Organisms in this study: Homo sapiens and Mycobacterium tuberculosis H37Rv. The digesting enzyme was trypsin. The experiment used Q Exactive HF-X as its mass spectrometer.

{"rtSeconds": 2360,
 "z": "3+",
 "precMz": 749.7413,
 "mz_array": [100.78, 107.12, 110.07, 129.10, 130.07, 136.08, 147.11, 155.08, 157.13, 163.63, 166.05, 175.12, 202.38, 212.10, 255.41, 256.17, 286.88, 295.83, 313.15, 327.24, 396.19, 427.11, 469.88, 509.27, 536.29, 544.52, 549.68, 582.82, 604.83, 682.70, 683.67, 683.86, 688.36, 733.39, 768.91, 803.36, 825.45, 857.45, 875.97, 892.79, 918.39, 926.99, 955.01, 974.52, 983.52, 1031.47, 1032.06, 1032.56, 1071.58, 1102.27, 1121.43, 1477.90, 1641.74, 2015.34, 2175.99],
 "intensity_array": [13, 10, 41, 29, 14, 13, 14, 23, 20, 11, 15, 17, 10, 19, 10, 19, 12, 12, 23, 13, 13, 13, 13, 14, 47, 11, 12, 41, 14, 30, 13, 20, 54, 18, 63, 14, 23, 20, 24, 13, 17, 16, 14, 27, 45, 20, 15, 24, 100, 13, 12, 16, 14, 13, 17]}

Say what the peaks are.
y1 (175.12) | y9 (974.52) | y10 (1071.58) | y10 2+ (536.29) | y11 2+ (604.83) | y13 2+ (683.86) | y14 2+ (733.39) | y15 2+ (768.91) | y16 2+ (825.45) | y17 2+ (875.97) | y19 2+ (955.01) | y20 2+ (983.52) | y21 2+ (1032.06) | y21 3+ (688.36) | b19-H2O 2+ (857.45) | a2 (157.13) | int PG (155.08) | int PGG (212.10) | int PGGT (313.15) | immonium H (110.07) | y21 2+ 13C (1032.56)

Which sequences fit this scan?
LAPGGTTIAVASHPGVSNTELVR
Estimated confidence: very high